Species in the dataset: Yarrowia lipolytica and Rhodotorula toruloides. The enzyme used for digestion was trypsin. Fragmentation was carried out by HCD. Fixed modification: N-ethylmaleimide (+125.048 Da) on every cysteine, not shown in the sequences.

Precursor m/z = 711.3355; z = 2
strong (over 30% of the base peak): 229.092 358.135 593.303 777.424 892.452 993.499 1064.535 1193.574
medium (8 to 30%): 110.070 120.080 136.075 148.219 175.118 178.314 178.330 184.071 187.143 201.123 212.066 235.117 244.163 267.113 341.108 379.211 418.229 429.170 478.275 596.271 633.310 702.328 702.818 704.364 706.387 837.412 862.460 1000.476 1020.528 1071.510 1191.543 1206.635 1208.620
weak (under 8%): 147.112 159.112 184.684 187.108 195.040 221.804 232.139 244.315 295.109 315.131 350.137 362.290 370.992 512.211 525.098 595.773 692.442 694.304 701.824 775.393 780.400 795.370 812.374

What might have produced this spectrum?
* NNEATDAIDVFGR | very strong

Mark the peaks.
{"175.118": "y1 +R", "232.139": "y2 +G", "379.211": "y3 +F", "478.275": "y4 +V", "593.303": "y5 +D", "706.387": "y6 +I", "777.424": "y7 +A", "892.452": "y8 +D", "993.499": "y9 +T", "1064.535": "y10 +A", "1193.574": "y11 +E", "229.092": "b2 +NN", "358.135": "b3 +E", "429.170": "b4 +A", "212.066": "b2-NH3", "341.108": "b3-NH3", "512.211": "b5-H2O", "702.328": "p-H2O(2+)", "702.818": "p-NH3(2+)", "315.131": "NEA internal", "120.080": "imm F"}

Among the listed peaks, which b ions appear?
b2, b3 and b4.

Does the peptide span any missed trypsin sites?
It has none.

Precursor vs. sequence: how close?
Error -1.3 ppm vs. calculated m/z 711.3364.